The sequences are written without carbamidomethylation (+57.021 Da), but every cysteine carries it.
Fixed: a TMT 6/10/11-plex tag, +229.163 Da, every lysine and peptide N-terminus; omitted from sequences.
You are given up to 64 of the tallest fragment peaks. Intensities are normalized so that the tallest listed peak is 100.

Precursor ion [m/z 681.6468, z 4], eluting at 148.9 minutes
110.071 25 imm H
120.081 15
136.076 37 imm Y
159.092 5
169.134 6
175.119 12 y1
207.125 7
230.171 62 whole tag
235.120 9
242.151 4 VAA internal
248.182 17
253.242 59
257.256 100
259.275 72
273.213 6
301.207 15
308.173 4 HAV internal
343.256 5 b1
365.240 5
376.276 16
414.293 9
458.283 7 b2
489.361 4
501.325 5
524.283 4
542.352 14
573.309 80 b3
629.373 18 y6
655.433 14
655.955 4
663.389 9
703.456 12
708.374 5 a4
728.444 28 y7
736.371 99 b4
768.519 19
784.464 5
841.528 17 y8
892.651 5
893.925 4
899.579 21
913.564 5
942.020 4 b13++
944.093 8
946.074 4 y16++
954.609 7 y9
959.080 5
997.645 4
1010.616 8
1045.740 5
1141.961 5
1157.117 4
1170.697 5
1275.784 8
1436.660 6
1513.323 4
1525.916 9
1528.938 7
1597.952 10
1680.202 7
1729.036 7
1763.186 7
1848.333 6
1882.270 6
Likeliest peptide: IDDYPHAVGKNTLLVAALQAR
Match confidence: confident, 99%
Mods: only the fixed ones
Elemental formula: C117[13C]8H205N31[15N]2O34
Mass error: +1.7 ppm
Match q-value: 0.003
Precursor neutral mass: 2722.558 Da
Residues whose order the peaks leave open: H6-T12, A16-A20

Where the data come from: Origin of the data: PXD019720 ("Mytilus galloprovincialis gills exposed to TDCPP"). Source organism: Mytilus galloprovincialis. Recorded for this sample: run type: fraction series; material: gills; mixed conditions: control, solvent control (acetone) and TDCPP 10 µg/L at 7 and 28 days; extract: high pH reversed-phase peptide fraction; fraction: fraction 8. Peptides were generated by digestion with trypsin. MS used: LTQ Orbitrap Elite.